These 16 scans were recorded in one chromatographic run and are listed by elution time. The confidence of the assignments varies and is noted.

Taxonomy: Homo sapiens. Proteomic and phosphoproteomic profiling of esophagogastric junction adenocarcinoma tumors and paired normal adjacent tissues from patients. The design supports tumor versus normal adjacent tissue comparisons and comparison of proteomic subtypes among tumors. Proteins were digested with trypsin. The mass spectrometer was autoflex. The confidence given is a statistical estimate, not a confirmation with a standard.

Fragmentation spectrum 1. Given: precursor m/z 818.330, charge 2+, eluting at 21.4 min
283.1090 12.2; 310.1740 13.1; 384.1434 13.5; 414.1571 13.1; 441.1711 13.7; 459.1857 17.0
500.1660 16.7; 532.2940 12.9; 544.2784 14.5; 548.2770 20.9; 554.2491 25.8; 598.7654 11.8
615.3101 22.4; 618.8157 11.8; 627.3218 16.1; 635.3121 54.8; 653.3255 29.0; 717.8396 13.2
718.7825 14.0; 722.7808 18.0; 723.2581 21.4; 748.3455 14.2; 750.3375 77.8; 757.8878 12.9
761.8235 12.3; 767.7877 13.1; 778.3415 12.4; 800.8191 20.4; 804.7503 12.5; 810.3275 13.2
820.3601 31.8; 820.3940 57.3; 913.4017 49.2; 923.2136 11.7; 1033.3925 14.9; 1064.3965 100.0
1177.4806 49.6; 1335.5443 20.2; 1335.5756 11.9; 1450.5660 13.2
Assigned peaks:
310.1740: y2 +YK
548.2770: y4 +TH
635.3121: y5 +S
750.3375: y6 +D
913.4017: y7 +Y
1064.3965: y8 +C(+47.98)
1177.4806: y9 +I
1335.5443: y11 +GT
1450.5660: y12 +D
459.1857: b5
723.2581: b7 +IC(+47.98)
441.1711: b5-H2O
554.2491: b6-H2O
Candidate: NADGTIC(+47.98)YDSTHYK
Certainty: 90%
Other candidates: nothing close
Modified residues: trioxidation on C7; Theoretical neutral mass: 1634.6519 Da; Cleavages seen: 9 of 13; Observed mass: 1634.645 Da; Stretches of unproven order: N1-A2, G4-T5, T11-H12, Y13-K14

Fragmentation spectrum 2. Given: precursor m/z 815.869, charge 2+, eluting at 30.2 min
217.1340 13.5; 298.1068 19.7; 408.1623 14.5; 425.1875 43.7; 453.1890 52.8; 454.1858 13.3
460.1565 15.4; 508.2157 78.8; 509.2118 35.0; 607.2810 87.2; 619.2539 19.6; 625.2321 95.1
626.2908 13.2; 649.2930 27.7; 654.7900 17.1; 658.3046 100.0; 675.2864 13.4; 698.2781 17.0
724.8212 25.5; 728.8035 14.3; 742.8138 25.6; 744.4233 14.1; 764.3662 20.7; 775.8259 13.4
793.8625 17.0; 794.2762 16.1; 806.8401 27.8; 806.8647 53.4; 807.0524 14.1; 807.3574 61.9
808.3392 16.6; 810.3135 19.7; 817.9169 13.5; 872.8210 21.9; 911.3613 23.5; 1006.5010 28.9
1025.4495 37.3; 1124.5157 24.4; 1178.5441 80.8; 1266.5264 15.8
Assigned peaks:
508.2157: y4
607.2810: y5 +V
1006.5010: y9
1178.5441: y11 +GD
658.3046: y12++ +H
453.1890: b4
625.2321: b6 +GD
810.3135: b8 +AN
911.3613: b9 +T
742.8138: b14++
649.2930: y12-H2O++
1266.5264: b12-NH3
806.8647: prec-H2O++
807.3574: prec-NH3++
Candidate: FN(-17.03)AHGDANTIVC(+57.02)NSK
Certainty: 70%
Other candidates: nothing close
Observed mass: 1629.723 Da

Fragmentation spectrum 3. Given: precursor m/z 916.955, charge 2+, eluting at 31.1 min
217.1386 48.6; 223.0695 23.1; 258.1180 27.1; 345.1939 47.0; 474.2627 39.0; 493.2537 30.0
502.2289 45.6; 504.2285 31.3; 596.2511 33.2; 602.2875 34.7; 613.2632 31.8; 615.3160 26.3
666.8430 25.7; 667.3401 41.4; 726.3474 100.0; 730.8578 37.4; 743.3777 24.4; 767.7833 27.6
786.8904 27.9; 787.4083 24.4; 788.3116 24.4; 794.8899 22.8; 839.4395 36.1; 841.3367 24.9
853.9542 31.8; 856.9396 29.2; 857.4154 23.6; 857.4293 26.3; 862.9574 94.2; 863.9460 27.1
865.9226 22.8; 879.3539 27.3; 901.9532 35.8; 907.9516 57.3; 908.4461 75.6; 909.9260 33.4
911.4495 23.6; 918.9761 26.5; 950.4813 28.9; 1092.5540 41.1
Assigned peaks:
474.2627: y4
726.3474: y6 +HD
839.4395: y7 +I
730.8578: y12++
794.8899: y13++ +Q
502.2289: b4
615.3160: b5 +L
743.3777: b6 +Q
857.4154: b7 +N
217.1386: a2
345.1939: a3
907.9516: prec-H2O++
908.4461: prec-NH3++
Candidate: MIQELQNHIHDEGLR
Certainty: 99%
Other candidates: nothing close
Modified residues: none; Theoretical neutral mass: 1831.8999 Da; Cleavages seen: 9 of 14; Observed mass: 1831.895 Da; Stretches of unproven order: M1-I2, H10-D11, E12-R15

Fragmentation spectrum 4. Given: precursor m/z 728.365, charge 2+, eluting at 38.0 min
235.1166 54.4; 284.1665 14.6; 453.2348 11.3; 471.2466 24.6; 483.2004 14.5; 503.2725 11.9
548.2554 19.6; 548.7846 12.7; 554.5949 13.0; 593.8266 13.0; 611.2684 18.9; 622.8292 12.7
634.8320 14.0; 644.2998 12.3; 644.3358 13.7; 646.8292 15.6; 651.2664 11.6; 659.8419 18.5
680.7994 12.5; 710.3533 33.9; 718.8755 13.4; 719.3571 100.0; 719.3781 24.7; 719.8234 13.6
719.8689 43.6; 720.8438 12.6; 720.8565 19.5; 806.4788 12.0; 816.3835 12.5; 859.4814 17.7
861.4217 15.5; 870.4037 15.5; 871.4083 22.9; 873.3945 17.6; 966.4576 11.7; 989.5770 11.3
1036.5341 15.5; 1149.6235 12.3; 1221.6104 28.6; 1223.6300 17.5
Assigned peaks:
1036.5341: y9
1221.6104: y11 +GQ
659.8419: y12++ +P
235.1166: b2 +HP
719.3571: prec-H2O++
719.8689: prec-NH3++
Candidate: HPGQSQLFADLSR
Certainty: 40%
Other candidates: nothing close
Observed mass: 1454.715 Da

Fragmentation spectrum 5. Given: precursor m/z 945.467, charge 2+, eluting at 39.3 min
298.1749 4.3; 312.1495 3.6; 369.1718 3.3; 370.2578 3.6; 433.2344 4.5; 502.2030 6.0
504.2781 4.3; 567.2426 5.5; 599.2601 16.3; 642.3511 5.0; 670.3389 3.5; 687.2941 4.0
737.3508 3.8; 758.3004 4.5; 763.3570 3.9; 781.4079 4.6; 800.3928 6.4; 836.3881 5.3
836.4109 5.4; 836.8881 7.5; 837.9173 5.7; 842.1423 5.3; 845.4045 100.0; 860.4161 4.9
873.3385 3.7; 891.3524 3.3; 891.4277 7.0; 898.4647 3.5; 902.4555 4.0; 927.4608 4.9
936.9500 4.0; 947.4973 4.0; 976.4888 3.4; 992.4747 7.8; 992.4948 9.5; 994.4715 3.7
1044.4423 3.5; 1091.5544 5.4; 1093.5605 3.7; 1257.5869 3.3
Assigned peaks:
433.2344: y4
504.2781: y5 +A
891.4277: y8 +C(+57.02)QV
992.4747: y9 +T
1091.5544: y10 +V
845.4045: y16++
298.1749: b3 +SLP
670.3389: b7
898.4647: b9 +EV
836.4109: y16-H2O++
836.8881: y16-NH3++
936.9500: prec-NH3++
599.2601: internal-PVDGTE
Candidate: SLPVDGTEVTC(+57.02)QVAASQK
Certainty: 90%
Other candidates: nothing close
Modified residues: carbamidomethylation on C11; Theoretical neutral mass: 1888.9200 Da; Cleavages seen: 8 of 17; Observed mass: 1888.919 Da; Stretches of unproven order: S1-L2, V4-T7, C11-V13, A15-K18

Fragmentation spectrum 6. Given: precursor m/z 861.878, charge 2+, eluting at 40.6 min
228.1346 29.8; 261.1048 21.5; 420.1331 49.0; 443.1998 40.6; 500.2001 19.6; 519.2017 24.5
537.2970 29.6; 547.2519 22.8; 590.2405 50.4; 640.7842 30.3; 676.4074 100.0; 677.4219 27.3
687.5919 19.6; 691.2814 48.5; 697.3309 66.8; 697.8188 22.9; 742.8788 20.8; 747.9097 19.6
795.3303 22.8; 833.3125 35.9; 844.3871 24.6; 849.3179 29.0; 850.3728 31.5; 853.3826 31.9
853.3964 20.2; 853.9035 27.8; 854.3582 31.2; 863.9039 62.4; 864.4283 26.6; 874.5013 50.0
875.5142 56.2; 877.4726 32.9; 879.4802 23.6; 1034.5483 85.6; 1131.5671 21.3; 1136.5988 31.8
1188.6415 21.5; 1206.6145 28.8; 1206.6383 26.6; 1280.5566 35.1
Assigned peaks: none made
Candidate: no confident match
Observed mass: 1721.741 Da

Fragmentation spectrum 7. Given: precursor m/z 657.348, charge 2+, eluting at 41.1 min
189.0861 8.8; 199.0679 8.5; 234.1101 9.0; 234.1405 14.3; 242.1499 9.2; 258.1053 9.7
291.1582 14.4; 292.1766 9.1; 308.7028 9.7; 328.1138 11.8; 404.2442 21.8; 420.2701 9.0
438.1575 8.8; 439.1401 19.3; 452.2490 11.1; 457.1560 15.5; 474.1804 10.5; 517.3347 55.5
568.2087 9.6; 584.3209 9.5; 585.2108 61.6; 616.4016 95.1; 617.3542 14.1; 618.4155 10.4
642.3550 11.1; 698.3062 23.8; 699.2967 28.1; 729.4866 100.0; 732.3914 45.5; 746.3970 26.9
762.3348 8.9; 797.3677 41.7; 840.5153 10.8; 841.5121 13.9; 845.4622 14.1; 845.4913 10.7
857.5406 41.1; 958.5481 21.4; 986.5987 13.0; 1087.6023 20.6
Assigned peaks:
234.1405: y2 +SK
404.2442: y4 +IG
517.3347: y5 +L
616.4016: y6 +V
308.7028: y6++
729.4866: y7 +I
857.5406: y8 +Q
986.5987: y9 +E
328.1138: b3 +(-18.01)-EES
457.1560: b4 +E
585.2108: b5 +Q
698.3062: b6 +I
797.3677: b7 +V
840.5153: y8-NH3
420.2701: y8-H2O++
439.1401: b4-H2O
242.1499: internal-QI
474.1804: internal-ESEQ
Candidate: (-18.01)-EESEQIVLIGSK
Certainty: 75%
Other candidates: nothing close
Observed mass: 1312.681 Da

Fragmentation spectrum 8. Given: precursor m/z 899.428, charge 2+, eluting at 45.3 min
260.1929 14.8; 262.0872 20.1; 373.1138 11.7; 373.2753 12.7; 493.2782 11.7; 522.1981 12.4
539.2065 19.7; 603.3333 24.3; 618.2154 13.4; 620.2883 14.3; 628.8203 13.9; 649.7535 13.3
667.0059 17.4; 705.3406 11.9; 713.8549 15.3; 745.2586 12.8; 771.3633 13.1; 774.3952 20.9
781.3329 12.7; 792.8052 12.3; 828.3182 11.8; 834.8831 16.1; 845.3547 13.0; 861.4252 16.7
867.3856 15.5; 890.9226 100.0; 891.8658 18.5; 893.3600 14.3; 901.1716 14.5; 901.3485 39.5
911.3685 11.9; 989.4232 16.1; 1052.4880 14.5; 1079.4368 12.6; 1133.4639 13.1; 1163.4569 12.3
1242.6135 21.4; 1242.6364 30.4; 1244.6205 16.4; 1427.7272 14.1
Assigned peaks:
260.1929: y2 +KL
373.2753: y3 +L
603.3333: y5 +DD
774.3952: y8 +GGG
1242.6364: y13
713.8549: y15++ +PS
771.3633: y16++ +D
911.3685: b9
705.3406: y15-NH3++
539.2065: b5-NH3
893.3600: b9-H2O
890.9226: prec-NH3++
Candidate: QQDPSPGSNLGGGDDLKL
Certainty: 90%
Other candidates: nothing close
Modified residues: none; Theoretical neutral mass: 1796.8541 Da; Cleavages seen: 8 of 17; Observed mass: 1796.841 Da; Stretches of unproven order: P4-S5, P6-N9, K17-L18

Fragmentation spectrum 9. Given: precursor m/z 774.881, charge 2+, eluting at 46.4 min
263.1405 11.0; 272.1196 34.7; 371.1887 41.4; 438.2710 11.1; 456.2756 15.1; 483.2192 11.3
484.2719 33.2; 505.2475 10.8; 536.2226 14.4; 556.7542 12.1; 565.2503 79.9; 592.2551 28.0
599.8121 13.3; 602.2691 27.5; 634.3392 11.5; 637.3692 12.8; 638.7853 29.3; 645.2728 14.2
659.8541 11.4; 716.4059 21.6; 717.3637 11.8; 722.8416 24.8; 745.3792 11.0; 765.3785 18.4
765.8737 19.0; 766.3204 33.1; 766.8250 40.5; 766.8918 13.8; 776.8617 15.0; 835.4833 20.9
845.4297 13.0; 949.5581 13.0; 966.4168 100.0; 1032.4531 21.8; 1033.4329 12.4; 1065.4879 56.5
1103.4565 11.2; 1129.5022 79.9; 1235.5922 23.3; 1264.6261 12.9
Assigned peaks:
592.2551: y5
966.4168: y8 +C(+57.02)TL
1065.4879: y9 +V
1235.5922: y11 +GI
371.1887: b4
484.2719: b5 +I
765.8737: prec-H2O++
Candidate: ELAGIVC(+57.02)TLNSEN(+0.98)K
Certainty: 45%
Other candidates: ELAGIVC(+57.02)TLN(+0.98)SENK [35%]
Same sequence; the site is what is uncertain.
Observed mass: 1547.747 Da

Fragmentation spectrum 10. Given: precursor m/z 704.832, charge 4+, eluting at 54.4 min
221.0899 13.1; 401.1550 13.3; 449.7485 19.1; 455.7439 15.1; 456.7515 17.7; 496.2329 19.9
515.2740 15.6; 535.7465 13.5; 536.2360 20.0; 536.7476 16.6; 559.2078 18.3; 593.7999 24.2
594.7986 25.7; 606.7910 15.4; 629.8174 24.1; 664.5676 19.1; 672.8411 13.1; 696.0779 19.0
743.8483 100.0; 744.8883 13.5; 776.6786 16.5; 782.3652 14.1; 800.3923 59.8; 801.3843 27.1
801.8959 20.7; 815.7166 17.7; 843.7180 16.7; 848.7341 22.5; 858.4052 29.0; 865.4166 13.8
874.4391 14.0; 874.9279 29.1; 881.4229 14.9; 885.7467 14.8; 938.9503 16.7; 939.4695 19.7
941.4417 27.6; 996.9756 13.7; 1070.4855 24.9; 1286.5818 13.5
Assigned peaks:
941.4417: y8
1070.4855: y9 +E
535.7465: y9++
221.0899: b2 +YG
455.7439: b8++
593.7999: b10++ +FE
743.8483: b13++ +AND
496.2329: b13+++
800.3923: b14++ +L
865.4166: b15-NH3++
Candidate: YGVKPHDIFEANDLFENTNHTQVQ
Certainty: 90%
Other candidates: nothing close
Modified residues: none; Theoretical neutral mass: 2815.3202 Da; Cleavages seen: 7 of 23; Observed mass: 2815.299 Da; Stretches of unproven order: Y1-G2, V3-I8, F9-E10, A11-D13, N17-Q24

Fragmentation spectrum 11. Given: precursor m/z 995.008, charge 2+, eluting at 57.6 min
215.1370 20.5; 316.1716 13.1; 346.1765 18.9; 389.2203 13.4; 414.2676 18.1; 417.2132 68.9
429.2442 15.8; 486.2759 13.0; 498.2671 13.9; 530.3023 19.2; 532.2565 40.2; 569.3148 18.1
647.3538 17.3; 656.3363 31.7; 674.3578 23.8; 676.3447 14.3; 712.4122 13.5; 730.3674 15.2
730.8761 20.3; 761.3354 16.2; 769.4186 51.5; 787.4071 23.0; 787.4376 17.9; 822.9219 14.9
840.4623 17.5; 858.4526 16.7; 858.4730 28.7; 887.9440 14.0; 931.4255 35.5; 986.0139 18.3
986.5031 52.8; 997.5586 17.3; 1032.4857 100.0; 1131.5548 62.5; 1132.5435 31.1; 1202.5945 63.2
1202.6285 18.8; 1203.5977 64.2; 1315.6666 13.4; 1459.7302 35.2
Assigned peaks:
532.2565: y4
761.3354: y6 +ND
931.4255: y7 +K(+42.01)
1032.4857: y8 +T
1131.5548: y9 +V
1202.5945: y10 +A
1315.6666: y11 +L
1459.7302: y13 +GS
730.3674: y13++
887.9440: y16++ +MAL
215.1370: b2 +TL
346.1765: b3 +M
417.2132: b4 +A
530.3023: b5 +L
674.3578: b7 +GS
787.4376: b8 +L
858.4730: b9 +A
569.3148: b6-H2O
656.3363: b7-H2O
769.4186: b8-H2O
840.4623: b9-H2O
389.2203: a4
986.0139: prec-H2O++
986.5031: prec-NH3++
1203.5977: y10 M+1
Candidate: TLMALGSLAVTK(+42.01)NDGHYR
Certainty: 90%
Other candidates: nothing close
Modified residues: acetylation on K12; Theoretical neutral mass: 1988.0149 Da; Cleavages seen: 11 of 17; Observed mass: 1988.001 Da; Stretches of unproven order: T1-L2, G6-S7, N13-D14, G15-R18

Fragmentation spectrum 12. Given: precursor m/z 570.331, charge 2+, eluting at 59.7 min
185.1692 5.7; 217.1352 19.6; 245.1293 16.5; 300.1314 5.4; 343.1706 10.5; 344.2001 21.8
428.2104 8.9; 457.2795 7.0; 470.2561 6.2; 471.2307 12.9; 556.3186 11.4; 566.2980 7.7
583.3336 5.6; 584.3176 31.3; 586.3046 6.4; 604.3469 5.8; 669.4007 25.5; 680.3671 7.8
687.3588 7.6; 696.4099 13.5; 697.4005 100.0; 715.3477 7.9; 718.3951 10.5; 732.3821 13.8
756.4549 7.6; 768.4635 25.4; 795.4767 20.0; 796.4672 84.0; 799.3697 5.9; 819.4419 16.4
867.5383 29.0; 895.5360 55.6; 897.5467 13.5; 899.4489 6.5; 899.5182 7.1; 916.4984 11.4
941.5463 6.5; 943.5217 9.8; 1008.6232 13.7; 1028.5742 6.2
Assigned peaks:
343.1706: y3 +AN(-17.03)R
471.2307: y4 +Q
584.3176: y5 +L
697.4005: y6 +L
796.4672: y7 +V
895.5360: y8 +V
1008.6232: y9 +L
245.1293: b2 +ML
344.2001: b3 +V
680.3671: y6-NH3
217.1352: a2
Candidate: MLVVLLQAN(-17.03)R
Certainty: 65%
Other candidates: MLVVLLQ(-17.03)ANR [5%]
Same sequence; the site is what is uncertain.
Observed mass: 1138.647 Da

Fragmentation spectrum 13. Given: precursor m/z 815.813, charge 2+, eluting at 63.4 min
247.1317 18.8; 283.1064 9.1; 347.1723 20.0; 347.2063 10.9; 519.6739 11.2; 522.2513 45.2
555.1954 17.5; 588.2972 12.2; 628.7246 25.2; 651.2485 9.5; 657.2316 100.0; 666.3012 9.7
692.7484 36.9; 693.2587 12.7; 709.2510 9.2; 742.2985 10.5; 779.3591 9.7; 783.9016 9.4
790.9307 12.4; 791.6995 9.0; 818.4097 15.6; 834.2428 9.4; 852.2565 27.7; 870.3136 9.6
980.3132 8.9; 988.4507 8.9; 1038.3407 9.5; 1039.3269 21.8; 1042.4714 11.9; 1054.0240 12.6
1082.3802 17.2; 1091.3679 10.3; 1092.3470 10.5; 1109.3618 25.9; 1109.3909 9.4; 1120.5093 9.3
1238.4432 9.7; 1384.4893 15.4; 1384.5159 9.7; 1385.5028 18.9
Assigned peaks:
247.1317: y2 +VE
522.2513: y5 +FGA
779.3591: y7 +WA
852.2565: b8
1038.3407: b9 +W
1109.3909: b10 +A
1384.5159: b13 +FGA
283.1064: b3-H2O
834.2428: b8-H2O
1091.3679: b10-H2O
1092.3470: b10-NH3
1238.4432: b11-H2O
347.1723: internal-AFGA
Candidate: DQGSC(+57.02)GSC(+57.02)WAFGAVE
Certainty: 85%
Other candidates: nothing close
Modified residues: carbamidomethylation on C5 and carbamidomethylation on C8; Theoretical neutral mass: 1629.6188 Da; Cleavages seen: 4 of 14; Observed mass: 1629.611 Da; Stretches of unproven order: D1-C8, F11-A13, V14-E15

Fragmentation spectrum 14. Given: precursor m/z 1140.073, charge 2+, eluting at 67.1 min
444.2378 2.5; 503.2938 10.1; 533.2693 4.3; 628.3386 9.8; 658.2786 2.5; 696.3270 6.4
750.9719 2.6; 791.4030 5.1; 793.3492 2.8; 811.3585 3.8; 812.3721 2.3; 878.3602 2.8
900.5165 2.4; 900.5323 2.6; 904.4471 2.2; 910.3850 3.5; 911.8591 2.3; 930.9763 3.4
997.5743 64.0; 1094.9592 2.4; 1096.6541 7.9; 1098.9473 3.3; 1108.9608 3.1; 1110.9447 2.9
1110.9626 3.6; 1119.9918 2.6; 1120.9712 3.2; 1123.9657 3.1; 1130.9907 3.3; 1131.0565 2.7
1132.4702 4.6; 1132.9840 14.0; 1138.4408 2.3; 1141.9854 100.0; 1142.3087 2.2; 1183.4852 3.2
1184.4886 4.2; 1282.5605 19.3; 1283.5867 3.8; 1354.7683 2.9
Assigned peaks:
503.2938: y5
900.5323: y10
997.5743: y11 +P
1096.6541: y12 +V
533.2693: b5
696.3270: b6 +Y
811.3585: b7 +D
1183.4852: b10 +NEE
1282.5605: b11 +V
793.3492: b7-H2O
1131.0565: prec-H2O++
1184.4886: b10 M+1
Candidate: AGYQLYDNEEVPGGGIITGIGR
Certainty: 90%
Other candidates: nothing close
Modified residues: none; Theoretical neutral mass: 2278.1230 Da; Cleavages seen: 7 of 21; Observed mass: 2278.131 Da; Stretches of unproven order: A1-L5, N8-E10, G13-I17, T18-R22

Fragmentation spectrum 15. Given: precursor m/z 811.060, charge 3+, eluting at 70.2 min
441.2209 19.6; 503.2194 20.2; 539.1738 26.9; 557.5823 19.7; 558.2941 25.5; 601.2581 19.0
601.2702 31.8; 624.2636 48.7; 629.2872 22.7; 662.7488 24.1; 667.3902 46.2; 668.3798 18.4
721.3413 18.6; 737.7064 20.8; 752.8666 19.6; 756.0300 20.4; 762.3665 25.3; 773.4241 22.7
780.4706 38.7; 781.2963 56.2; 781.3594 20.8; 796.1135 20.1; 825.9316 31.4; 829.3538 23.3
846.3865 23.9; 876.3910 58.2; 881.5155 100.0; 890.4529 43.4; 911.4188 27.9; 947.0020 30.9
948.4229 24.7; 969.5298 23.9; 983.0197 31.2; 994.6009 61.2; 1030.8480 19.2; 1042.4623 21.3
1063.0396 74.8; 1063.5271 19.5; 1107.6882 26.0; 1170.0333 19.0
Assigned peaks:
667.3902: y5
780.4706: y6 +L
881.5155: y7 +T
994.6009: y8 +I
1107.6882: y9 +L
825.9316: y14++
890.4529: y15++ +E
947.0020: y16++ +I
539.1738: b4
781.2963: b6 +IE
Candidate: FC(+57.02)C(+57.02)AIEGQDNELITLELIHR
Certainty: 90%
Other candidates: nothing close
Modified residues: carbamidomethylation on C2 and carbamidomethylation on C3; Theoretical neutral mass: 2430.1672 Da; Cleavages seen: 8 of 19; Observed mass: 2430.158 Da; Stretches of unproven order: F1-A4, G7-E11, E16-R20

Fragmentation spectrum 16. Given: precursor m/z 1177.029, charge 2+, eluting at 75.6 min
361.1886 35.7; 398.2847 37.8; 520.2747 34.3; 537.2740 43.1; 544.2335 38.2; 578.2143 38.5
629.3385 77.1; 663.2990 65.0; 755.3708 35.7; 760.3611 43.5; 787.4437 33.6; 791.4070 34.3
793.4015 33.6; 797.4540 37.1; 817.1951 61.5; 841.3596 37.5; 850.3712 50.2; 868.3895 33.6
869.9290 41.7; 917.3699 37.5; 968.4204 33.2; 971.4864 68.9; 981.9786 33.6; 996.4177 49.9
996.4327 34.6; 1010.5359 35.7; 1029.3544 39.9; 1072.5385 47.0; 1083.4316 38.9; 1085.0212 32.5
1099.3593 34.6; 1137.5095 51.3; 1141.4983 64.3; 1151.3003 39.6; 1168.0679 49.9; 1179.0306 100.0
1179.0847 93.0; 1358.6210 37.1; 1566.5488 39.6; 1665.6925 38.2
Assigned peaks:
663.2990: b6
996.4327: b9 +ADF
Candidate: GTLFEDADFPASNSSLFYSER
Certainty: 35%
Other candidates: nothing close
Observed mass: 2352.043 Da